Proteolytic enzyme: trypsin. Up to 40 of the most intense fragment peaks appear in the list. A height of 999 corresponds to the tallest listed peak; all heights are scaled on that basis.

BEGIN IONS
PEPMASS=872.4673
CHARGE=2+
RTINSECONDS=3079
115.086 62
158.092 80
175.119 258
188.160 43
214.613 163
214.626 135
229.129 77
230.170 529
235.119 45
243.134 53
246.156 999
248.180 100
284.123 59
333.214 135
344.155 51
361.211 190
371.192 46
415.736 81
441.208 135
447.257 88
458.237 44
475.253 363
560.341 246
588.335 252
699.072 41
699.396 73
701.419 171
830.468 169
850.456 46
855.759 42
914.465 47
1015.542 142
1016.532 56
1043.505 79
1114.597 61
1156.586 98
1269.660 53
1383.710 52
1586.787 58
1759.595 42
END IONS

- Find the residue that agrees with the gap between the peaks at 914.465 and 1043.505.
  Gap: 129.040 | Match: glutamate (E) | Residue mass: 129.043

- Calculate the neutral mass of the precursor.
  The calculation (m/z − 1.00728) × 2 returns 1742.920 Da.

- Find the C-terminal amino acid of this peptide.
  The residue is arginine (R).

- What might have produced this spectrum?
  [+229.1629]-MNIIEANVATPDAR (prob. 99%)

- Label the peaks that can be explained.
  [(246.156, "y2"), (230.170, "cleaved tag"), (475.253, "b2"), (175.119, "y1"), (588.335, "b3"), (560.341, "a3"), (361.211, "b1"), (701.419, "b4"), (830.468, "b5"), (1015.542, "b7"), (441.208, "y4-NH3"), (333.214, "a1"), (1156.586, "y11"), (447.257, "a2"), (158.092, "y1-NH3"), (1043.505, "y10"), (229.129, "y2-NH3"), (1114.597, "b8"), (284.123, "int(PDA)"), (243.134, "int(IE)"), (1269.660, "y12"), (1383.710, "y13"), (344.155, "y3-NH3"), (914.465, "y9"), (458.237, "y4")]

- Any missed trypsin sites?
  The peptide contains none.

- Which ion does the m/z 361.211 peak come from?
  m/z 361.211: b1, the first residue (M), charge 1+.